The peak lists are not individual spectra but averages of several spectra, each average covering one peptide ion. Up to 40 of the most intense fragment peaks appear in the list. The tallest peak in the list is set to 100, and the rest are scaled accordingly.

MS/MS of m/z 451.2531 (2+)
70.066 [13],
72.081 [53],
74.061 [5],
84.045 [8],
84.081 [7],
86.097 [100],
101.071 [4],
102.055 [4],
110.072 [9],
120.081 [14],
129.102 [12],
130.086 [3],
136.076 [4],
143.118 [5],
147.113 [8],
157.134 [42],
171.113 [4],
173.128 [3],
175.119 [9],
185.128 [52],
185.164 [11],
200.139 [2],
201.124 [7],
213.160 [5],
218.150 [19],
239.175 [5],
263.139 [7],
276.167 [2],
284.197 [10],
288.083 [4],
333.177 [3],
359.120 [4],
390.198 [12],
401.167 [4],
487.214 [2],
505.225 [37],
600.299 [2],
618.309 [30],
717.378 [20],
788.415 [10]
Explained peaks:
147.11  y1
218.15  y2
333.18  y3
390.20  y4
505.23  y5
618.31  y6
717.38  y7
788.42  y8
185.13  b2
284.20  b3
129.10  y1-18
130.09  y1-17
200.14  y2-18
201.12  y2-17
487.21  y5-18
600.30  y6-18
157.13  a2
143.12  int(AV-28)
171.11  int(AV)
185.16  int(VL-28)
213.16  int(VL)
288.08  int(N[Deamidated]GD)
359.12  int(N[Deamidated]GDA)
401.17  int(LN[Deamidated]GD)
72.08  imm V
84.08  imm K-17
86.10  imm L/I
Best candidate: LAVLN[Deamidated]GDAK
Match confidence: 0.99
Molecular formula: C39H68N10O14
Calculated monoisotopic mass: 900.4916 Da
Bonds covered: 8 of 8
Protein: Large ribosomal RNA subunit accumulation protein YceD (yceD, P0AB28)
Position in protein: 58-66
Protein's organism: Escherichia coli
Stretches of unproven order: none

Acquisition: This sample is of Escherichia coli origin. Acquired with HCD fragmentation.